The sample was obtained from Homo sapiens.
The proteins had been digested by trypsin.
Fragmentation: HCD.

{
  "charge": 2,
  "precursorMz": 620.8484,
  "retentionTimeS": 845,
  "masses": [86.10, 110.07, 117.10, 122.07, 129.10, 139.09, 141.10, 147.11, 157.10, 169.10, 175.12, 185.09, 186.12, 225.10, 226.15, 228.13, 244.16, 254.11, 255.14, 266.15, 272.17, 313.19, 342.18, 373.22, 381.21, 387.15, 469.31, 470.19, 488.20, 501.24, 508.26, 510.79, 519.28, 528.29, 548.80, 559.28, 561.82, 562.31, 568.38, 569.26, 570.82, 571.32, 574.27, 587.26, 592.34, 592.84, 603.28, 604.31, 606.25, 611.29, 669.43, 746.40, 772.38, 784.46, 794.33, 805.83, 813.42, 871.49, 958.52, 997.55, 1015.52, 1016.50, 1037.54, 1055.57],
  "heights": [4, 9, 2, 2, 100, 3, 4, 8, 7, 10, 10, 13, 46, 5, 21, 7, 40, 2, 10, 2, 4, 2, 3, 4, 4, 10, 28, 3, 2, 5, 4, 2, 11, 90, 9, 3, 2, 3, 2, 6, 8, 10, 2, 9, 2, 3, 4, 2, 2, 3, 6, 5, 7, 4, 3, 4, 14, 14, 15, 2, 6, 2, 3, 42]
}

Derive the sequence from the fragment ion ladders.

Neutral mass 1239.682 Da (precursor m/z 620.8484, 2+).

y ions read from the C-terminal end; the starting point is water plus a proton (19.018):
y1 147.11: +128.09 = K
y2 244.16: +97.05 = P
y4 469.31: +225.15 = a gap that could be K + P
y5 568.38: +99.07 = V
y6 669.43: +101.05 = T
y7 784.46: +115.03 = D
y8 871.49: +87.03 = S
y9 958.52: +87.03 = S
y10 1055.57: +97.05 = P
Delta mass, final y ion to intact peptide (MH+): 185.12 = a gap that could be G + K

b ladder, read from the N-terminal end, beginning with a proton (1.007):
b2 186.12: +185.11 = a gap that could be G + K
b(n) 772.38: +586.26 = a stretch that the mass alone does not identify

That gives [gap 185.11]PSSDTV[gap 225.15]PK; these steps do not settle the rest.

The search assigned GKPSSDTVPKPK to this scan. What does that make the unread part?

- GK: calculated 185.116, observed 185.11
- PK: calculated 225.148, observed 225.15
The whole peptide comes to 1239.682 Da, against 1239.682 measured.

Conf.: high
Annotation: y1-H2O (129.10); y10²⁺ (528.29); b2 (186.12); y10 (1055.57); y2 (244.16); y4 (469.31); y2-H2O (226.15); y9 (958.52); y8 (871.49); internal-PS (185.09); y10-H2O²⁺ (519.28); internal-PSSD (387.15); b2-NH3 (169.10); internal-PSSDTV (587.26); y1 (147.11); internal-PS-CO (157.10); b8 (772.38); y6 (669.43); y7 (784.46); y11²⁺ (592.34); b3-NH3 (266.15); internal-PSSDT (488.20); y5 (568.38); internal-KPS (313.19)